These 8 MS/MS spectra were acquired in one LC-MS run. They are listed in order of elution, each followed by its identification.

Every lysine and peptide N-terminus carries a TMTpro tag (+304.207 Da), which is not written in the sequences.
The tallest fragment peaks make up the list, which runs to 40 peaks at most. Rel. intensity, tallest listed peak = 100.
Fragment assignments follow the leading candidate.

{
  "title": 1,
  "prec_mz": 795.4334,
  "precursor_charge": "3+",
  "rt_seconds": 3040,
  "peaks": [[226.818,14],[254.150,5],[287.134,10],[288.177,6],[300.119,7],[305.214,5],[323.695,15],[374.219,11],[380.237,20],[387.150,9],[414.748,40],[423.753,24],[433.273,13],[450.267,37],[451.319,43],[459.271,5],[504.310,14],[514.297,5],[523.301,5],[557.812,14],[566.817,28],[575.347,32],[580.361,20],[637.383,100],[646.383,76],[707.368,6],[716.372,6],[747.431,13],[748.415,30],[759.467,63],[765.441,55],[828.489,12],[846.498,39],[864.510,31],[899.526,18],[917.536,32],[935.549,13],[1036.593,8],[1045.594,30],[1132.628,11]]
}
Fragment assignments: 451.319 is y1 +K | 580.361 is y2 +E | 637.383 is y3 +G | 765.441 is y4 +Q | 864.510 is y5 +V | 935.549 is y6 +A | 1036.593 is y7 +T | 433.273 is b1 +Q | 504.310 is b2 +A | 575.347 is b3 +A | 646.383 is b4 +A | 759.467 is b5 +L | 846.498 is b6 +S | 917.536 is b7 +A | 1045.594 is b8 +Q | 1132.628 is b9 +S | 747.431 is y4-H2O | 748.415 is y4-NH3 | 374.219 is y4-H2O++ | 423.753 is y5-H2O++ | 459.271 is y6-H2O++ | 828.489 is b6-H2O | 899.526 is b7-H2O | 287.134 is int SAQ | 305.214 is tag ion
Proposed sequence: QAAALSAQSSETAVQGEK [high]
Modifications: only the fixed ones
Share of listed intensity explained: 77%
Bonds covered: 16 of 17
From protein: Methyl-accepting chemotaxis protein (mcp, Q6MNZ1)
Taxon: Bdellovibrio bacteriovorus
Observed mass: 2383.278 Da

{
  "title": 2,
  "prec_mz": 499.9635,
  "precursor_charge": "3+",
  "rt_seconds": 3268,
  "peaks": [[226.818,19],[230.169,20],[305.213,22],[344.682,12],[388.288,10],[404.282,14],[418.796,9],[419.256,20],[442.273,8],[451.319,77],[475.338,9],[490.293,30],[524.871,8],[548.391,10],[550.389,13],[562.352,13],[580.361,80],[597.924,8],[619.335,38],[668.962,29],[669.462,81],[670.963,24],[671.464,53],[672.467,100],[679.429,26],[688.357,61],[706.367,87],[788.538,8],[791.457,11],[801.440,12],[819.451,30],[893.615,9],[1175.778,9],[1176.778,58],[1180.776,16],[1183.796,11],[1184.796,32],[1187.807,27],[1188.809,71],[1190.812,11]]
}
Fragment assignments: 451.319 is y1 +K | 580.361 is y2 +E | 679.429 is y3 +V | 419.256 is b1 +N | 490.293 is b2 +A | 619.335 is b3 +E | 706.367 is b4 +S | 819.451 is b5 +L | 562.352 is y2-H2O | 688.357 is b4-H2O | 801.440 is b5-H2O | 791.457 is a5 | 305.213 is tag ion
Proposed sequence: NAESLVEK [high]
Modifications: only the fixed ones
Share of listed intensity explained: 43%
Bonds covered: 7 of 7
From protein: UDP-N-acetylglucosamine--N-acetylmuramyl-(pentapeptide) pyrophosphoryl-undecaprenol N-acetylglucosamine transferase (murG, Q6MIG1)
Taxon: Bdellovibrio bacteriovorus
Observed mass: 1496.869 Da

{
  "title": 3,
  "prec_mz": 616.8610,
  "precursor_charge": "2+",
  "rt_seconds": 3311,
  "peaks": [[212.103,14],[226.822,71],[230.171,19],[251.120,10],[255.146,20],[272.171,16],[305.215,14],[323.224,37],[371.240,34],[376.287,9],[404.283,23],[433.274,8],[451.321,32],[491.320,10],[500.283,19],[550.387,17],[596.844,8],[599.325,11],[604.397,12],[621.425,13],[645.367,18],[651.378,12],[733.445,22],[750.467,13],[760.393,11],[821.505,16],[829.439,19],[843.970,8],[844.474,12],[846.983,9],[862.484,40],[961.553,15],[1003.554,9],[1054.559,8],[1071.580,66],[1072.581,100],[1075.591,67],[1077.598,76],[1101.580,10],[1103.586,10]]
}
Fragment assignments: 272.171 is y2 +PR | 371.240 is y3 +V | 500.283 is y4 +E | 829.439 is y7 +SIE | 404.283 is b1 +V | 491.320 is b2 +S | 604.397 is b3 +I | 733.445 is b4 +E | 862.484 is b5 +E | 961.553 is b6 +V | 255.146 is y2-NH3 | 844.474 is b5-H2O | 376.287 is a1 | 305.215 is tag ion
Proposed sequence: VSIEEVPR [high]
Modifications: only the fixed ones
Share of listed intensity explained: 28%
Bonds covered: 6 of 7
From protein: DUF4423 domain-containing protein (Bd3720, Q6MH41)
Taxon: Bdellovibrio bacteriovorus
Observed mass: 1231.707 Da

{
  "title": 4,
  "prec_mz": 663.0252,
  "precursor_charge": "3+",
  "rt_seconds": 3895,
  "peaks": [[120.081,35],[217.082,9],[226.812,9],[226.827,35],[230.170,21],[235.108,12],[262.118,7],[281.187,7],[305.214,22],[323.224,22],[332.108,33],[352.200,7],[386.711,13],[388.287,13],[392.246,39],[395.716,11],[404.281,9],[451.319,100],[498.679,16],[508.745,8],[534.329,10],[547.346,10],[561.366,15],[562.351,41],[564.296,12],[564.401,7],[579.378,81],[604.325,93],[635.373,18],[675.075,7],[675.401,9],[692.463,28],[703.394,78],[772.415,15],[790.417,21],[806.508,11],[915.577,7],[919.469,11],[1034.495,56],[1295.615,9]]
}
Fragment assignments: 451.319 is y1 +K | 579.378 is y2 +Q | 692.463 is y3 +I | 806.508 is y4 +N | 392.246 is b1 +S | 604.325 is b3 +PD | 703.394 is b4 +V | 919.469 is b6 +SE | 1034.495 is b7 +D | 1295.615 is b9 +FN | 561.366 is y2-H2O | 562.351 is y2-NH3 | 772.415 is b5-H2O | 675.401 is a4 | 217.082 is int SE | 262.118 is int FN | 332.108 is int SED | 120.081 is immonium F | 305.214 is tag ion
Proposed sequence: SPDVSEDFNIQK [high]
Modifications: only the fixed ones
Share of listed intensity explained: 72%
Bonds covered: 9 of 11
From protein: Uncharacterized protein (Bd3472, Q6MHR8)
Taxon: Bdellovibrio bacteriovorus
Observed mass: 1986.054 Da

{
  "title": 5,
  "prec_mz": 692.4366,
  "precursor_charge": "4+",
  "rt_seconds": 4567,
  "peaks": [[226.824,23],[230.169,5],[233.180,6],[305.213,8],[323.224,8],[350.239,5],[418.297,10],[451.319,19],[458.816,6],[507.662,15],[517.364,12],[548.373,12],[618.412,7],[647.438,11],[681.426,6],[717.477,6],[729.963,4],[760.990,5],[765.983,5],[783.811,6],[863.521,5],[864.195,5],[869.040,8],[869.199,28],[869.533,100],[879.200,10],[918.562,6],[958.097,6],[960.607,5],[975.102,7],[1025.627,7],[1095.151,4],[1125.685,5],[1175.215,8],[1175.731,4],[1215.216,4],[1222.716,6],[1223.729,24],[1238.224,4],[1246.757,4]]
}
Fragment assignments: 451.319 is y1 +K | 647.438 is y3 +PV | 458.816 is y5++ +RI | 760.990 is y8++ +KGD | 507.662 is y8+++ | 918.562 is y11++ +VTD | 975.102 is y12++ +L | 1025.627 is y13++ +T | 1125.685 is y15++ +TV | 1175.215 is y16++ +V | 783.811 is y16+++ | 418.297 is b1 +I | 517.364 is b2 +V | 618.412 is b3 +T | 717.477 is b4 +V | 1246.757 is b9 | 305.213 is tag ion
Proposed sequence: IVTVTLVTDKGDRIPVK [high]
Modifications: only the fixed ones
Share of listed intensity explained: 33%
Bonds covered: 10 of 16
From protein: Bdellovibrio beta-sandwich domain-containing protein (Bd1369, Q6MN91)
Taxon: Bdellovibrio bacteriovorus
Observed mass: 2765.717 Da

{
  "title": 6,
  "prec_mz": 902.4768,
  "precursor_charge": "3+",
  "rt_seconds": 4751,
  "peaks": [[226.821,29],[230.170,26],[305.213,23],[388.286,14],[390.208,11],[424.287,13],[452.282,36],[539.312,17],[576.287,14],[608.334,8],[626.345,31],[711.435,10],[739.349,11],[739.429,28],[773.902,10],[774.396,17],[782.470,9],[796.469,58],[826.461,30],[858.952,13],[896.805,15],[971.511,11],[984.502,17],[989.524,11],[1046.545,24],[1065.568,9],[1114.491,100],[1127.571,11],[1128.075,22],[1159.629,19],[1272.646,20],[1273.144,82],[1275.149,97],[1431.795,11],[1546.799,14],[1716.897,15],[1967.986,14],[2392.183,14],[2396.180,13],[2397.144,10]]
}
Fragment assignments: 390.208 is y3 +QSR | 576.287 is y4 +W | 739.349 is y5 +Y | 1114.491 is y8 +PDY | 1546.799 is y9 +K | 773.902 is y9++ | 1716.897 is y11 +GI | 858.952 is y11++ | 1127.571 is y16++ | 452.282 is b1 +F | 539.312 is b2 +S | 626.345 is b3 +S | 739.429 is b4 +I | 826.461 is b5 +S | 989.524 is b6 +Y | 1046.545 is b7 +G | 1159.629 is b8 +I | 796.469 is b9++ +K | 1065.568 is b13++ | 608.334 is b3-H2O | 971.511 is b6-H2O | 424.287 is a1 | 711.435 is a4 | 896.805 is precursor-NH3+++ | 305.213 is tag ion | 1128.075 is y16++ 13C
Proposed sequence: FSSISYGIKPDYYWQSR [high]
Modifications: only the fixed ones
Share of listed intensity explained: 60%
Bonds covered: 12 of 16
From protein: Uncharacterized protein (Bd2359, Q6MKM9)
Taxon: Bdellovibrio bacteriovorus
Observed mass: 2704.409 Da

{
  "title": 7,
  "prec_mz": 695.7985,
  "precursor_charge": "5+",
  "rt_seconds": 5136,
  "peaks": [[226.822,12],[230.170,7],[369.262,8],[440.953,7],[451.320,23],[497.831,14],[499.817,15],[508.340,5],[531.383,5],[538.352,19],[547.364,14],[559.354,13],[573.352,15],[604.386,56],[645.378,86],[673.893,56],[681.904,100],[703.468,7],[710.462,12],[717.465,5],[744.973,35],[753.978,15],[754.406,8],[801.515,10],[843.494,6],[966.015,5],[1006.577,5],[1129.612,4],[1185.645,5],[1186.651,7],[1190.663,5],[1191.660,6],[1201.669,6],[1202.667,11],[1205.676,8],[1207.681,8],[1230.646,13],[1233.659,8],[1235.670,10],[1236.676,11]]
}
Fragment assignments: 451.320 is y1 +K | 538.352 is y2 +S | 843.494 is y5 +YAA | 369.262 is b1++ +K | 497.831 is b4++ +GSI | 547.364 is b5++ +V | 604.386 is b6++ +N | 710.462 is b8++ +IV | 753.978 is b9++ +S | 744.973 is b9-H2O++ | 801.515 is b10-H2O++
Proposed sequence: KGSIVNIVSIIGETGNAGQANYAASK [fairly high]
Modifications: only the fixed ones
Share of listed intensity explained: 32%
Bonds covered: 9 of 25
From protein: 3-oxoacyl-[acyl-carrier-protein] reductase (B9G79_09045, A0A1Z3N8A1)
Taxon: Bdellovibrio bacteriovorus
Observed mass: 3473.956 Da

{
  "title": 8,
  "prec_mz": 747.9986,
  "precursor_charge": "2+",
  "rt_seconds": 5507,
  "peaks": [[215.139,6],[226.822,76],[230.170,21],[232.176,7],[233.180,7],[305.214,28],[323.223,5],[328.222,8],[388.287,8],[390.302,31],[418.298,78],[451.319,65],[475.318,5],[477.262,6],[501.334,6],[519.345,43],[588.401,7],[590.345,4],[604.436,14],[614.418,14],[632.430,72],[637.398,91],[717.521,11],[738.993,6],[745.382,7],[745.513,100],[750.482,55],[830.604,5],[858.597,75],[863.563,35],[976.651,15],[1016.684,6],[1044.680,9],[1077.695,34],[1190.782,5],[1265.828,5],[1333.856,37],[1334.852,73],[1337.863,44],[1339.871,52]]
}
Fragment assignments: 451.319 is y1 +K | 637.398 is y2 +W | 750.482 is y3 +L | 863.563 is y4 +L | 976.651 is y5 +L | 1077.695 is y6 +T | 418.298 is b1 +I | 519.345 is b2 +T | 632.430 is b3 +L | 745.513 is b4 +L | 858.597 is b5 +L | 1044.680 is b6 +W | 501.334 is b2-H2O | 614.418 is b3-H2O | 390.302 is a1 | 604.436 is a3 | 717.521 is a4 | 830.604 is a5 | 1016.684 is a6 | 738.993 is precursor-H2O++ | 215.139 is int TL | 328.222 is int TLL | 305.214 is tag ion
Proposed sequence: ITLLLWK [high]
Modifications: only the fixed ones
Share of listed intensity explained: 69%
Bonds covered: 6 of 6
From protein: Probable O-linked GlcNAc transferase (Bd3840, Q6MGT2)
Taxon: Bdellovibrio bacteriovorus
Observed mass: 1493.983 Da

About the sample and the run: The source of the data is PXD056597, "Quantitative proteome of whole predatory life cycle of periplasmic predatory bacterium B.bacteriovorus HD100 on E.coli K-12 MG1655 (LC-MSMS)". Taxon: Bdellovibrio bacteriovorus HD100. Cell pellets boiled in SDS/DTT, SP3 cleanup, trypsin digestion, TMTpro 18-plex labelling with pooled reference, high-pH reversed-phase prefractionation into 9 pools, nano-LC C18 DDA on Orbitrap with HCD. Recorded for this sample: strain: HD100 and K-12 MG1655; material: cell pellet; genotype: wild type; medium: Ca/HEPES buffer. The sample was digested using trypsin. Tandem mass spectra were obtained on Orbitrap Fusion Lumos.